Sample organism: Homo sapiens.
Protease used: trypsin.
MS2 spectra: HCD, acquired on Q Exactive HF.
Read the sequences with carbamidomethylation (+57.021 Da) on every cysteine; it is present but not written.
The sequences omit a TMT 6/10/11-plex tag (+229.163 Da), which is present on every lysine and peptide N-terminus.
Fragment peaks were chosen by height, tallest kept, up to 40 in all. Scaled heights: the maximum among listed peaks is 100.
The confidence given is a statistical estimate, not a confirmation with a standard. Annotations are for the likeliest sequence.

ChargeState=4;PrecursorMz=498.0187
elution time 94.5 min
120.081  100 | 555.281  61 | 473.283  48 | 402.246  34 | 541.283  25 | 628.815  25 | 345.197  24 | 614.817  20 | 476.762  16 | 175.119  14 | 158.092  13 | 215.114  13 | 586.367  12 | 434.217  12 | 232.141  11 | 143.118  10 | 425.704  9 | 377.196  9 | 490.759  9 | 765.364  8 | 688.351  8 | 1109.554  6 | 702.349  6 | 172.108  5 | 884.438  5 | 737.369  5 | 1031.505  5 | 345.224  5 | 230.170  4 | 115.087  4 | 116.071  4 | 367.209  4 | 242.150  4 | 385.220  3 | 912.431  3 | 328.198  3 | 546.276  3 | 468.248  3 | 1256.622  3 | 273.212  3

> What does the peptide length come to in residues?
Residues: 15.

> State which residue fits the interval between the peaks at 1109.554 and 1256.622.
Delta = 147.068; match: phenylalanine (F) (residue mass 147.068).

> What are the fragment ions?
y1 +R at 175.119 | y2 +G at 232.141 | y3 +I at 345.224 | y4 +G at 402.246 | y5 +A at 473.283 | y6 +L at 586.367 | b1 +D at 345.197 | b4 2+ +HRD at 377.196 | b5 2+ +N at 434.217 | b6 2+ +L at 490.759 | b7 +E at 1109.554 | b7 2+ at 555.281 | b8 +F at 1256.622 | b8 2+ at 628.815 | b9 2+ +F at 702.349 | y1-NH3 at 158.092 | y2-NH3 at 215.114 | y3-NH3 at 328.198 | y4-NH3 at 385.220 | b5-NH3 2+ at 425.704 | b7-H2O 2+ at 546.276 | LAG internal at 242.150 | imm(F) at 120.081 | whole tag at 230.170

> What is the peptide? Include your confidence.
DHRDNLEFFLAGIGR - 99%